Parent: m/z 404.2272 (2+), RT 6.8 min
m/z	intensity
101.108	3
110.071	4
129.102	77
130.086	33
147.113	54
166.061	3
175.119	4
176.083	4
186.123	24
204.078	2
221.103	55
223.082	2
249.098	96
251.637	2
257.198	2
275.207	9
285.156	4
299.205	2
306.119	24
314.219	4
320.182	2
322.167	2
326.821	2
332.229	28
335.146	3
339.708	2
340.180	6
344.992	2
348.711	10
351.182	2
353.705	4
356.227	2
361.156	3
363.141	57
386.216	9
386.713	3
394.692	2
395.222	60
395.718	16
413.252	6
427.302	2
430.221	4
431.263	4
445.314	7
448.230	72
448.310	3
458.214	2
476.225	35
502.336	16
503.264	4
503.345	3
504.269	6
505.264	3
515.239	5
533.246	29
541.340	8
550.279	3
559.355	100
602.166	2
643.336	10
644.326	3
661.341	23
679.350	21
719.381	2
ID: (-17.03)-QHGGIGKK
Confidence in the match: 99%
Modified residues: cyclisation to pyroglutamate on the N-terminus | Monoisotopic mass: 806.4399 Da | Precursor error: -0.0 ppm | Matched intensity: 87% | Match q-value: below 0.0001 | Protein's organism: Akkermansia muciniphila | Neutral mass: 806.440 Da | Residues the ladder does not order: none
Labelled peaks:
| m/z | ion |
|---|---|
| 147.113 | y1 |
| 275.207 | y2 |
| 332.229 | y3 |
| 445.314 | y4 |
| 502.336 | y5 |
| 559.355 | y6 |
| 348.711 | y7++ |
| 249.098 | b2 |
| 306.119 | b3 |
| 363.141 | b4 |
| 476.225 | b5 |
| 533.246 | b6 |
| 661.341 | b7 |
| 129.102 | y1-H2O |
| 130.086 | y1-NH3 |
| 257.198 | y2-H2O |
| 314.219 | y3-H2O |
| 427.302 | y4-H2O |
| 458.214 | b5-H2O |
| 515.239 | b6-H2O |
| 643.336 | b7-H2O |
| 322.167 | b7-H2O++ |
| 221.103 | a2 |
| 335.146 | a4 |
| 448.230 | a5 |
| 395.222 | precursor-H2O++ |
| 395.718 | precursor-NH3++ |
| 186.123 | int. GK |
| 285.156 | int. GGIG |
| 299.205 | int. IGK |
| 356.227 | int. GIGK |
| 101.108 | imm. K |
| 110.071 | imm. H |

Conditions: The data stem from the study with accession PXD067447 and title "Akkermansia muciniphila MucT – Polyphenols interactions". Organism of origin: Akkermansia muciniphila ATCC BAA-835. Experimental condition: strain: MucT (ATCC BAA-835); material: cells; medium: basal medium; treatment: vehicle control; time: 21 h. The protein sample was treated with trypsin for digestion. MS/MS on Orbitrap Exploris 480, fragmentation by HCD.